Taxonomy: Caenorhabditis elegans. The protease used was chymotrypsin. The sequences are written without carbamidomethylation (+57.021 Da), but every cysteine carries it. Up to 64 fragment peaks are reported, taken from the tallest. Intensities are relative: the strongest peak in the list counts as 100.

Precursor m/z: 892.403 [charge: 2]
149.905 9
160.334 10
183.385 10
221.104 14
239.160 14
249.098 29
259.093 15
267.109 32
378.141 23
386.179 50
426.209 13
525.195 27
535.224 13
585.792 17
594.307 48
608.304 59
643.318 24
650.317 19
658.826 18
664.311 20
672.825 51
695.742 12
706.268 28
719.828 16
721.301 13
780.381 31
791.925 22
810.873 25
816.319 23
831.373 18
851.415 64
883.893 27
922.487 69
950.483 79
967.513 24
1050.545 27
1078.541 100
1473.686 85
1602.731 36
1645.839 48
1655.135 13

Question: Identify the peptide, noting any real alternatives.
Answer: RNDKEHAVQHEEEY
Estimated confidence: 99%

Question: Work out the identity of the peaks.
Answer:
249.098,int(EH-H2O)
259.093,int(EE)
267.109,int(EH)
386.179,b_3
426.209,b_7²⁺
525.195,int(HEEE)
608.304,b_10²⁺
643.318,b_5
664.311,b_11-NH3²⁺
672.825,b_11²⁺
706.268,y_5
780.381,b_6
816.319,y_6-H2O
851.415,b_7
883.893,precursor-NH3²⁺
922.487,a_8
950.483,b_8
1050.545,a_9
1078.541,b_9
1473.686,b_12
1602.731,b_13

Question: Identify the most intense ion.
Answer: The m/z 1078.541 peak is b_9, meaning the first 9 residues (RNDKEHAVQ), charge 1+.

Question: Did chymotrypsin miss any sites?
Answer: Count: 0.

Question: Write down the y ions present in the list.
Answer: y5.

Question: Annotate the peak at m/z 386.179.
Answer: The m/z 386.179 peak is b_3, meaning the first 3 residues (RND), charge 1+.